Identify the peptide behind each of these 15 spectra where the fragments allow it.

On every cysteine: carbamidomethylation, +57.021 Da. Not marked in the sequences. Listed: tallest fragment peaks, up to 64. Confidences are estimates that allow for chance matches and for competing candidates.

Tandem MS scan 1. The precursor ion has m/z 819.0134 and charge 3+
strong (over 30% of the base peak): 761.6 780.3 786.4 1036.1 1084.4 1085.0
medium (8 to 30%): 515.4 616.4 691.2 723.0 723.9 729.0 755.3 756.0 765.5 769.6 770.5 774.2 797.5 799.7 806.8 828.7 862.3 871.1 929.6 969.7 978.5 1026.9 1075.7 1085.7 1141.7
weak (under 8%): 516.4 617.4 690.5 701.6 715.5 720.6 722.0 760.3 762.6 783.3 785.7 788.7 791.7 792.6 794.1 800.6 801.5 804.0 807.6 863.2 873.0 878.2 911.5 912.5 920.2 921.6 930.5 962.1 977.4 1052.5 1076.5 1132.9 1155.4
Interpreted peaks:
515.4	y5
616.4	y6 +T
715.5	y7 +V
862.3	y8 +M(ox)
977.4	y9 +D
722.0	y14++
765.5	y15++ +S
978.5	y19++
1036.1	y20++ +D
691.2	y20+++
1084.4	y21++ +P
1141.7	y22++ +N
761.6	y22+++
929.6	y19-H3PO4++
1075.7	y21-H2O++
690.5	b15-H3PO4++
921.6	b19-H3PO4++
786.4	precursor-H3PO4+++
516.4	y5 iso1
617.4	y6 iso1
863.2	y8 iso1
Putative IDs:
  ATNPDS(ph)N(deam)GSSHGTGLDM(ox)VTPVSGR isolated at M+1 [50%]
Observed mass: 2454.018 Da (M+1 peak)

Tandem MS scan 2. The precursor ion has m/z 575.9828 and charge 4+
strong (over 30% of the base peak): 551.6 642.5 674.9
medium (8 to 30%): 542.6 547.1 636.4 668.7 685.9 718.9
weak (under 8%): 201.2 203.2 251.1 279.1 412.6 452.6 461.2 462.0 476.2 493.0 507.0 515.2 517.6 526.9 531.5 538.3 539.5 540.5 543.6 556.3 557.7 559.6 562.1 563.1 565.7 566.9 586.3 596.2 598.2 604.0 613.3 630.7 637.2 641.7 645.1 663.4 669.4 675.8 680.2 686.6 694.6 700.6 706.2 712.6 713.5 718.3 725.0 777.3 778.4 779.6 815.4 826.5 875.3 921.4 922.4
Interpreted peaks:
674.9	y17+++
279.1	b2 +FM
718.9	b18+++
668.7	y17-H2O+++
251.1	a2
551.6	precursor-H3PO4++++
Putative IDs:
  FMDDHNDHEFVNGEKS(ph)NGK isolated at M+1 [99%]
Matched intensity: 41%
Observed mass: 2299.902 Da (M+1 peak)
Order taken from the database: F1-M2, D3-G18

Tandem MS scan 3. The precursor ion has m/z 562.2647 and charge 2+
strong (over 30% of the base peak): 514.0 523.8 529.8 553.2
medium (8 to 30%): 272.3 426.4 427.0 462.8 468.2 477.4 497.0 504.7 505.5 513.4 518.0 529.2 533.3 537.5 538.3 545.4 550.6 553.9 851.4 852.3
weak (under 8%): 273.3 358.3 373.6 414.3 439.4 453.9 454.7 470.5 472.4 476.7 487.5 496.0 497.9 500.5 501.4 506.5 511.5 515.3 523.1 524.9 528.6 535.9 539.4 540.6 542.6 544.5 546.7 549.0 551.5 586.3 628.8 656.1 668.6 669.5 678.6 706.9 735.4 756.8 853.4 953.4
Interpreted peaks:
439.4	y3 +S(ph)PR
426.4	y7++
533.3	y9++ +LT
468.2	b5
272.3	y2 or b3
851.4	y7 or b8
553.2	precursor-H2O++
Putative IDs:
  GLTPVSES(ph)PR isolated at M+1 [75%]
Observed mass: 1122.515 Da (M+1 peak)

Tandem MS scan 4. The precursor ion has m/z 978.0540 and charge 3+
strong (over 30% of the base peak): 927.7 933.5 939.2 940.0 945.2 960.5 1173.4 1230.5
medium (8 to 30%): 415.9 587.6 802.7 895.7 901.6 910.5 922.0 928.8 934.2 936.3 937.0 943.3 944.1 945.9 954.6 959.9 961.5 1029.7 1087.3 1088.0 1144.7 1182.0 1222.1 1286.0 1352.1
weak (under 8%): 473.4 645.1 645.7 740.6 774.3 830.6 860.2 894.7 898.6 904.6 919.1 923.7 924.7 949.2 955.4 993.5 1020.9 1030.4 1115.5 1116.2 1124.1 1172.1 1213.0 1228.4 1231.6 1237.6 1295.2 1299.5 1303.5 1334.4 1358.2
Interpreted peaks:
1173.4	y10
802.7	y14++
943.3	y16++ +S(ph)D
1029.7	y18++ +AT
1087.3	y19++ +D
1144.7	y20++ +D
939.2	y25+++
934.2	y16-H2O++
944.1	b9 or b18-H3PO4++
Putative IDs:
  NNNENGDDATS(ph)DGEEDLDDLRVDEAK isolated at M+2 [80%]
Observed mass: 2931.140 Da (M+2 peak)

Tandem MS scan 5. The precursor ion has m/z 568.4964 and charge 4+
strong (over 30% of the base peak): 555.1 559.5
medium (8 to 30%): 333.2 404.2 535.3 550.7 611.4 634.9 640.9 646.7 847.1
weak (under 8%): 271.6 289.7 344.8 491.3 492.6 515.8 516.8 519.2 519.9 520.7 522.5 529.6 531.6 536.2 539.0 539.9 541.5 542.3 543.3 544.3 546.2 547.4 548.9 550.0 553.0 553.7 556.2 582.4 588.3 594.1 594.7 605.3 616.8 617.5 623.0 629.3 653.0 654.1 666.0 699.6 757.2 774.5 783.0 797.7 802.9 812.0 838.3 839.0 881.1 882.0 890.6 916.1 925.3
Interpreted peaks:
333.2	y3 +GTR
404.2	y4 +A
491.3	y5 +S
783.0	b13++
847.1	b15++ +GA
646.7	b18+++ +SSA
Putative IDs:
  QFSHGHSS(ph)PKFEDGASSAGTR isolated at M+1 [45%]
  QFS(ph)HGHSSPKFEDGASSAGTR isolated at M+1 [20%]
  QFSHGHSSPKFEDGAS(ph)SAGTR isolated at M+1 [10%]
  QFSHGHS(ph)SPKFEDGASSAGTR isolated at M+1 [10%]
Positional isomers that this scan does not fully resolve.
Observed mass: 2269.956 Da (M+1 peak)

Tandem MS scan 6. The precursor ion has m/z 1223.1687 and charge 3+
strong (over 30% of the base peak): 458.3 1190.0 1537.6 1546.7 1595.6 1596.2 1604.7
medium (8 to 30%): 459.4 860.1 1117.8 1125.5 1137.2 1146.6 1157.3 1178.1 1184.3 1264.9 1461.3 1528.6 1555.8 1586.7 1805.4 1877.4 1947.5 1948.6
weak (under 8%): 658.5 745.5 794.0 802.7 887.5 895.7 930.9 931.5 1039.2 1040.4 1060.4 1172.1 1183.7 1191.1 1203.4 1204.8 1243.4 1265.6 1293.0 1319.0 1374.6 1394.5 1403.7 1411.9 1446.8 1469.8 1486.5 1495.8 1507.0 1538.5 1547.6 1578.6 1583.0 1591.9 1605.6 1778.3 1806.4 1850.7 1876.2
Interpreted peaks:
458.3	y4
1060.4	y10
1374.6	y13 +GQE
860.1	y16++ +DQT
930.9	y18++ +AA
1117.8	y21++ +DEE
1264.9	y23++ +S(ph)Q
1137.2	b9
1805.4	b14
1947.5	b16 +AA
1146.6	b19++ +DQT
1461.3	b25++
1604.7	b28++ +STV
1586.7	y15-NH3
1039.2	b9-H3PO4
1578.6	b13-H3PO4
1319.0	b23-H3PO4++
1411.9	b25-H3PO4++
1555.8	b28-H3PO4++
1595.6	b28-H2O++
1190.0	precursor-H3PO4+++
459.4	y4 iso1
1040.4	b9-H3PO4 iso1
1806.4	b14 iso1
1948.6	b16 iso1
Putative IDs:
  WS(ph)PLDESELS(ph)QDEEAADQTGQEEDASTVPLTK isolated at M+2 [65%]
  WSPLDES(ph)ELS(ph)QDEEAADQTGQEEDASTVPLTK isolated at M+2 [20%]
  WS(ph)PLDES(ph)ELSQDEEAADQTGQEEDASTVPLTK isolated at M+2 [10%]
Positional isomers that this scan does not fully resolve.
Observed mass: 3666.484 Da (M+2 peak)

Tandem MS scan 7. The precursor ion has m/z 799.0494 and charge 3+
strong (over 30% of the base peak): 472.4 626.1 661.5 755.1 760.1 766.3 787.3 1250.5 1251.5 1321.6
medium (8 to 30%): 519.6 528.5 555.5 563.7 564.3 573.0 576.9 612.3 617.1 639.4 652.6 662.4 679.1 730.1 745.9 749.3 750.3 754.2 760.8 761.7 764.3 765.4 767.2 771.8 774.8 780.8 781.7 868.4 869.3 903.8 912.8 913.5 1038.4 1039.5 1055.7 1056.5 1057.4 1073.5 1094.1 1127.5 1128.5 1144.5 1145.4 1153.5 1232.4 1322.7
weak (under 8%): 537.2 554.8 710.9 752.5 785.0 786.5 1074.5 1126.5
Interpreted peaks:
472.4	y4
639.4	y5 +S(ph)
868.4	y7 +TQ
1038.4	y9 +GL
1153.5	y10 +D
1250.5	y11 +P
626.1	y11++
1321.6	y12 +A
661.5	y12++
710.9	y13++ +V
1073.5	b10
537.2	b10++
1144.5	b11 +A
573.0	b11++
679.1	b13++ +PD
749.3	y6-H2O
576.9	y11-H3PO4++
752.5	y14-H2O++
1056.5	b10-NH3
1126.5	b11-H2O
563.7	b11-H2O++
912.8	b18-H3PO4++
612.3	y12-H3PO4++ or b12-H2O++
766.3	precursor-H3PO4+++
869.3	y7 iso1
1039.5	y9 iso1
1057.4	b10-NH3 iso1
1074.5	b10 iso1
1145.4	b11 iso1
1251.5	y11 iso1
Putative IDs:
  QKN(deam)GTQNTTVAPDGLTQS(ph)PSLR isolated at M+1 [65%]
  QKNGTQN(deam)TTVAPDGLTQS(ph)PSLR isolated at M+1 [20%]
Observed mass: 2394.126 Da (M+1 peak)

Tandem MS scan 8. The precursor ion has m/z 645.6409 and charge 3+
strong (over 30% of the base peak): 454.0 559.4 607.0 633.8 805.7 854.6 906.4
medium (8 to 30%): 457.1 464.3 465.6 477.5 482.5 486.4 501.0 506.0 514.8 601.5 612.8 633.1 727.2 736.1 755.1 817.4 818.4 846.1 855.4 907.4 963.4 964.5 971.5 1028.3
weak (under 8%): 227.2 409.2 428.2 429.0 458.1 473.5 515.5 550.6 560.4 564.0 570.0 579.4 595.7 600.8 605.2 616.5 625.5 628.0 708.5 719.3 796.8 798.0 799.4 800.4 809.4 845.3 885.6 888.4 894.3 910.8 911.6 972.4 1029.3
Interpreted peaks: -
Putative IDs: unassigned
Observed mass: 1933.901 Da

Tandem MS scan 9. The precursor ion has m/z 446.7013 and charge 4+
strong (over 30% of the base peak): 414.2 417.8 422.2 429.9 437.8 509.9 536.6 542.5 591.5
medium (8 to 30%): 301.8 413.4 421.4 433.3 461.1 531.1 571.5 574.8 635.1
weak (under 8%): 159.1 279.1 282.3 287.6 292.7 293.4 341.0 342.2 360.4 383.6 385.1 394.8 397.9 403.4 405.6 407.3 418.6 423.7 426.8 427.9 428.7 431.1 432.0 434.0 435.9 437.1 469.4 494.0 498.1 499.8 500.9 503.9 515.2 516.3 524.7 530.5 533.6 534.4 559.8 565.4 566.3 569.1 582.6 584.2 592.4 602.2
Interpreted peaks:
509.9	y8++
591.5	y9++ +Y
635.1	y10++ +S
571.5	y14+++
159.1	b2 +AS
515.2	b5 +QNN
602.2	b6 +S
461.1	y8-H3PO4++
301.8	b6++ or y7+++
542.5	y13+++ or y9-H3PO4++
422.2	precursor-H3PO4++++
Putative IDs:
  ASQNNSYDNKS(ph)PLHK isolated at M+1 [98%]
Matched intensity: 38%
Observed mass: 1782.776 Da (M+1 peak)
Order taken from the database: Q3-N5, D8-K15

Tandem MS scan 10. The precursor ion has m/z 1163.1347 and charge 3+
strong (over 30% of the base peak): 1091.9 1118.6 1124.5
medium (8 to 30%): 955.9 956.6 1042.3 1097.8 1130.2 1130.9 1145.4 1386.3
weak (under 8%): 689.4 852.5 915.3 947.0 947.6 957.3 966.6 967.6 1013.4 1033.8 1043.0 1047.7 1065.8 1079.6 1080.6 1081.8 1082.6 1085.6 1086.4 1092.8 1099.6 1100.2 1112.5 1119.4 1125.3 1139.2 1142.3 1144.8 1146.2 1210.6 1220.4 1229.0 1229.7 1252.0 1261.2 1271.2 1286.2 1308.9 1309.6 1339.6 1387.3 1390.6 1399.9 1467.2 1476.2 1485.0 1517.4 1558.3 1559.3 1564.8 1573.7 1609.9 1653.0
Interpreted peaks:
689.4	y7
852.5	y8 +Y
966.6	y9 +N
1079.6	y10 +L
1210.6	y11 +M
1339.6	y12 +E
955.9	y18++
1042.3	y20++ +GD
1099.6	y21++ +D
1286.2	y24++ +DEE
1573.7	y29-H3PO4++
1142.3	b9-H2O
1386.3	b11-H2O
967.6	y9 iso1
1080.6	y10 iso1
1387.3	b11-H2O iso1
Putative IDs:
  EIS(ph)HDS(ph)SDEEDGDGGKNTNEMLNYGLTIASK isolated at M+1 [35%]
  EIS(ph)HDSS(ph)DEEDGDGGKNTNEMLNYGLTIASK isolated at M+1 [30%]
  EISHDS(ph)S(ph)DEEDGDGGKNTNEMLNYGLTIASK isolated at M+1 [20%]
Positional isomers that this scan does not fully resolve.
Observed mass: 3486.382 Da (M+1 peak)

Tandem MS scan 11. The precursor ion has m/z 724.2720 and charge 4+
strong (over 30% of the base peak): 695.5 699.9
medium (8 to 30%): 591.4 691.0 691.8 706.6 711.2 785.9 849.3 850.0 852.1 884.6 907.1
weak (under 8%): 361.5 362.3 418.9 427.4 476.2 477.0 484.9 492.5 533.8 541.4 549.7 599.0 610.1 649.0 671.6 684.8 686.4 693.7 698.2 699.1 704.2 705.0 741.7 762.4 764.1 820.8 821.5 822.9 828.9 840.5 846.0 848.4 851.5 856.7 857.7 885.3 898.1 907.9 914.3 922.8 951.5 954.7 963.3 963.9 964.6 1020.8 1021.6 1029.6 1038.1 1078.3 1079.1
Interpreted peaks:
591.4	y10++
699.9	precursor-H3PO4++++
Putative IDs:
  ESS(ph)LSSDESESDYESDSSTDSERER isolated at M+1 [10%]
  ESSLSSDESESDY(ph)ESDSSTDSERER isolated at M+1 [10%]
  ES(ph)SLSSDESESDYESDSSTDSERER isolated at M+1 [10%]
  ESSLS(ph)SDESESDYESDSSTDSERER isolated at M+1 [5%]
Positional isomers that this scan does not fully resolve.
Observed mass: 2893.059 Da (M+1 peak)

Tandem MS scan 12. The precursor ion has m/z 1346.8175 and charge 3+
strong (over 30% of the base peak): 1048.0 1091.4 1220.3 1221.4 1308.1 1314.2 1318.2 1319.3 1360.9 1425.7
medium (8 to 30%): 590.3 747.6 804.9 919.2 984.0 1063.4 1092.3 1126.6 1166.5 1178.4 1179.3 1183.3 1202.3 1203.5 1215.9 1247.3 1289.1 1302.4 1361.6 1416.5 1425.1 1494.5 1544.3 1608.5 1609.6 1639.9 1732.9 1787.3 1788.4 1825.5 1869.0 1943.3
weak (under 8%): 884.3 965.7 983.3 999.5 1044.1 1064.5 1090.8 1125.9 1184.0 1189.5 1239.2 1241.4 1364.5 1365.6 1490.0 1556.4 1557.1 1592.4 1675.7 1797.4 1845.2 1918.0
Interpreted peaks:
590.3	y7
1063.4	y11
1178.4	y12 +D
1364.5	y14 +GE
747.6	y15++ +E
1608.5	y16 +D
804.9	y16++
919.2	y18++ +DI
983.3	y19++ +E
1048.0	y20++ +E
1125.9	y22++ +GV
1183.3	y23++ +N(deam)
1360.9	y26++ +PEE
1425.7	y27++ +E
1556.4	y29++ +DF
1639.9	y30++ +S(ph)
1675.7	y31++ +A
1797.4	y33++ +ED
1189.5	b10
1318.2	b11 +E
1544.3	b13 +PE
1215.9	b21++
1825.5	b32++
1918.0	b35++ +GGA
1416.5	y27-H2O++
1490.0	y28-H2O++
1091.4	b10-H3PO4
1220.3	b11-H3PO4
1289.1	b23-H3PO4++
1869.0	b35-H3PO4++
1732.9	y32++ or b31-H3PO4++
1314.2	precursor-H3PO4+++
1092.3	b10-H3PO4 iso1
1179.3	y12 iso1
1221.4	b11-H3PO4 iso1
1319.3	b11 iso1
1365.6	y14 iso1
1609.6	y16 iso1
Putative IDs:
  AEDEEDAS(ph)DFEPEEN(deam)GVEEDIDEGEDDENDNSGGAGK [80%]
  AEDEEDAS(ph)DFEPEENGVEEDIDEGEDDENDNSGGAGK isolated at M+1 [5%]
The extra dalton could be deamidation or an isotope peak.
Observed mass: 4037.431 Da

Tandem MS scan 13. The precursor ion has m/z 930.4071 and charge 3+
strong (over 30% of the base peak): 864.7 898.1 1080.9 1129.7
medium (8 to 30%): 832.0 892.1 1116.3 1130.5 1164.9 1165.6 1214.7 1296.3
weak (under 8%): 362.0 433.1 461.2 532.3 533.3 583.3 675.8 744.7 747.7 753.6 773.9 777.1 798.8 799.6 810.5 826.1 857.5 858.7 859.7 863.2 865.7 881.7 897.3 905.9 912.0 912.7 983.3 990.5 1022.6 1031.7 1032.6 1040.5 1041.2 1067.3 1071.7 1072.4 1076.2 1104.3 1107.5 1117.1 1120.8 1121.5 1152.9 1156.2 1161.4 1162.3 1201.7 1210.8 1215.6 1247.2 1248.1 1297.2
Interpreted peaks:
773.9	y13++
1080.9	y18++
1129.7	y19++ +P
1164.9	y20++ +A
1214.7	y21++ +V
1296.3	y22++ +Y
461.2	b4
532.3	b5 +A
983.3	y17-H3PO4++
1116.3	y20-H3PO4++
1247.2	y22-H3PO4++
832.0	y22-H3PO4+++
1210.8	b22-H3PO4++
864.7	y22+++ or y23-H3PO4+++
898.1	precursor-H3PO4+++
533.3	b5 iso1
Putative IDs:
  VVYVAPPRPPS(ph)PVREGS(ph)EEGSS(ph)PR [25%]
  VVYVAPPRPPS(ph)PVREGS(ph)EEGS(ph)SPR [5%]
Positional isomers that this scan does not fully resolve.
Observed mass: 2788.199 Da

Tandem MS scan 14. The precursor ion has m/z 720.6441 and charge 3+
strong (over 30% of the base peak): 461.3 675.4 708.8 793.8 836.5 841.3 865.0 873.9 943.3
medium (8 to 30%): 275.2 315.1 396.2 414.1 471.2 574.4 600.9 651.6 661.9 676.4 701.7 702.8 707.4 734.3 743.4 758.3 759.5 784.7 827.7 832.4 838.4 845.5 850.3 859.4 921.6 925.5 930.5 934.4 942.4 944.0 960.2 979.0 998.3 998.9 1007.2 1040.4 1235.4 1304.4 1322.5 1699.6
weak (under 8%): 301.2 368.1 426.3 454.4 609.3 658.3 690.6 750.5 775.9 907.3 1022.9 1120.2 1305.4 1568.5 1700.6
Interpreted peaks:
275.2	y2 +QK
461.3	y3 +W
574.4	y4 +L
675.4	y5 +T
838.4	y6 +Y
925.5	y7 +S
1040.4	y8 +D
600.9	y9++ +C
651.6	y10++ +T
701.7	y11++ +T
759.5	y12++ +D
845.5	y14++ +N(deam)G
873.9	y15++ +G
930.5	y16++ +L
301.2	b4
414.1	b5 +L
471.2	b6 +G
758.3	b9 +N(deam)GD
859.4	b10 +T
960.2	b11 +T
1235.4	b13 +CD
1322.5	b14 +S
661.9	b14++
743.4	b15++ +Y
793.8	b16++ +T
1699.6	b17 +L
850.3	b17++
943.3	b18++ +W
658.3	y5-NH3
907.3	y7-H2O
750.5	y12-H2O++
836.5	y14-H2O++
865.0	y15-H2O++
921.6	y16-H2O++
979.0	y17-H2O++
396.2	b5-H2O
942.4	b11-H2O
609.3	b13-H2O++
734.3	b15-H2O++
1568.5	b16-H2O
784.7	b16-H2O++
934.4	b18-H2O++
998.3	b19-H2O++
841.3	b17-H2O++ or b10-H2O
676.4	y5 iso1
1700.6	b17 iso1
Putative IDs:
  GGADLGN(deam)GDTTCDSYTLWQK [95%]
Matched intensity: 83%
Observed mass: 2158.910 Da
Order taken from the database: G1-D4, N7-G8, Q19-K20

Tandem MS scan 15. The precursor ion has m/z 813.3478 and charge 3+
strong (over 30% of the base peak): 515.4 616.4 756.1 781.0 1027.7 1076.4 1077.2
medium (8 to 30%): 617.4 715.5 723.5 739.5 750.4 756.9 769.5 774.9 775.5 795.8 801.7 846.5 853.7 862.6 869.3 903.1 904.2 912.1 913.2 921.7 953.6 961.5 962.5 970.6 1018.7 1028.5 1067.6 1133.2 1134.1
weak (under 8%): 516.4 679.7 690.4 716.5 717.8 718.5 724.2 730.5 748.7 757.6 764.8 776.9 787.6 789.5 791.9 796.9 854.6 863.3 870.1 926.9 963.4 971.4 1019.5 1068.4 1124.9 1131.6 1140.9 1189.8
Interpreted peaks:
515.4	y5
616.4	y6 +T
715.5	y7 +V
846.5	y8 +M
961.5	y9 +D
1131.6	y11 +GL
926.9	y18++
970.6	y19++ +S
1076.4	y21++ +PD
756.1	y22+++ +N
739.5	b15++
862.6	b17++ +DM
912.1	b18++ +V
791.9	y16-H3PO4++
921.7	y19-H3PO4++
1067.6	y21-H2O++
690.4	b15-H3PO4++
903.1	b18-H2O++
953.6	b19-H2O++
1027.7	y21-H3PO4++ or y20++
781.0	precursor-H3PO4+++
516.4	y5 iso1
617.4	y6 iso1
716.5	y7 iso1
Putative IDs:
  ATNPDSN(deam)GSSHGT(ph)GLDMVTPVSGR [90%]
Matched intensity: 57%
Observed mass: 2437.022 Da
Order taken from the database: A1-T2, P4-D5, N7-T13, G14-L15, P20-R24

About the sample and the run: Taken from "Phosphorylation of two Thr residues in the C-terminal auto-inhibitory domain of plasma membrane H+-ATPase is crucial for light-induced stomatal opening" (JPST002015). The sample was prepared from Arabidopsis thaliana. The proteins underwent trypsin digestion. Spectrometer: LTQ Orbitrap. Low-resolution MS/MS; allow 0.5 m/z on fragment masses.